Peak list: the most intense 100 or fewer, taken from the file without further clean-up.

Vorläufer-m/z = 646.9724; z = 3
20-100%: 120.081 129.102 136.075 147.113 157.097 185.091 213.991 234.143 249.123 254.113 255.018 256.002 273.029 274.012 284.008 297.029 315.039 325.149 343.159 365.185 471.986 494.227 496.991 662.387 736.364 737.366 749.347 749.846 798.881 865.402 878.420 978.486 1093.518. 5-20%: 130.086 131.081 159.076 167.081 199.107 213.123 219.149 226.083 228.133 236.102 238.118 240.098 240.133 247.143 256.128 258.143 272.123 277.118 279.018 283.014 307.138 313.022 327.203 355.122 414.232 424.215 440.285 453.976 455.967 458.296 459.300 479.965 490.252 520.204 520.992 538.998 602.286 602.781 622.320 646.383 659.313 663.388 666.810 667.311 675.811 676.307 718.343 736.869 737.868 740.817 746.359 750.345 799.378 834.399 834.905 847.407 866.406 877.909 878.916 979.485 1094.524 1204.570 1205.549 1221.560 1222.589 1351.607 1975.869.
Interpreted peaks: 120.081 imm(F), 129.102 y(1)-H2O, 130.086 y(1)-NH3, 147.113 y(1), 157.097 a(2), 167.081 b(2)-H2O, 185.091 b(2), 234.143 y(2), 238.118 internal-PSA-H2O, 240.133 internal-SAV-H2O, 254.113 b(3)-H2O, 256.128 internal-PSA, 258.143 internal-SAV, 272.123 b(3), 325.149 b(4)-H2O, 343.159 b(4), 365.185 y(3), 424.215 b(5)-H2O, 494.227 y(4), 520.204 internal-FEQD, 602.286 y(10)-H2O^2+, 602.781 y(10)-NH3^2+, 622.320 y(5), 666.810 y(11)-H2O^2+, 667.311 y(11)-H2O^2+ iso1, 675.811 y(11)^2+, 676.307 y(11)^2+ iso1, 718.343 b(7), 736.364 y(6), 749.347 y(12)^2+, 749.846 y(12)^2+ iso1, 750.345 y(12)^2+ iso2, 798.881 y(13)^2+, 799.378 y(13)^2+ iso1, 834.399 y(14)^2+, 834.905 y(14)^2+ iso1, 865.402 y(7), 866.406 y(7) iso1, 877.909 y(15)^2+, 978.486 y(8), 979.485 y(8) iso1, 1093.518 y(9), 1094.524 y(9) iso1
Rank 1: SPSAVFEQDLENKEMSK
Probability: 99%
Lower-ranked matches: -
PTMs: none; Calculated mass: 1937.9041 Da; Intensity explained: 47%; Protein: Ubiquitin carboxyl-terminal hydrolase 38 (USP38, Q8NB14); Neutral mass: 1937.895 Da; Residues whose order the peaks leave open: S1-P2

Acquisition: Sample species: Homo sapiens. How were the ions fragmented? By HCD.